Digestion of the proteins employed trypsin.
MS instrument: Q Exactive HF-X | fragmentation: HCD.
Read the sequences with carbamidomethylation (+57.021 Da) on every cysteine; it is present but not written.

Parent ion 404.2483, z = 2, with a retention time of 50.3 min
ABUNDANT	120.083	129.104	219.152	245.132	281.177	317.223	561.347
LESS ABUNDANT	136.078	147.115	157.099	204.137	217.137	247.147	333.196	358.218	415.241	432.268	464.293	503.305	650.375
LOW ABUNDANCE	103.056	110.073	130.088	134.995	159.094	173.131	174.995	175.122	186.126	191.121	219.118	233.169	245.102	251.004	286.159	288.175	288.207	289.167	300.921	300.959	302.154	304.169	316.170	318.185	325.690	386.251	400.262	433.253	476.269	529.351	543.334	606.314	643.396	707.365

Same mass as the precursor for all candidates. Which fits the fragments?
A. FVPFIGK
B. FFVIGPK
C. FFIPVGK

Best fit: A
In terms of matched b and y ions, the counts are 7 for A, 1 for B and 3 for C.

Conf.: secure, 98%
Labelled peaks:
147.115 → y1
204.137 → y2
317.223 → y3
464.293 → y4
561.347 → y5
281.177 → y5^2
247.147 → b2
129.104 → y1-H2O
130.088 → y1-NH3
186.126 → y2-H2O
643.396 → y6-NH3
219.152 → a2
217.137 → int PF-CO
245.132 → int PF
318.185 → int FIG
358.218 → int PFI
415.241 → int PFIG
120.083 → imm(F)
Likely interfering peptide: GVFAVWK (2+, m/z 403.74): b2 157.099, b3 304.169, y2 333.196, y3 432.268, y4 503.305, y5 650.375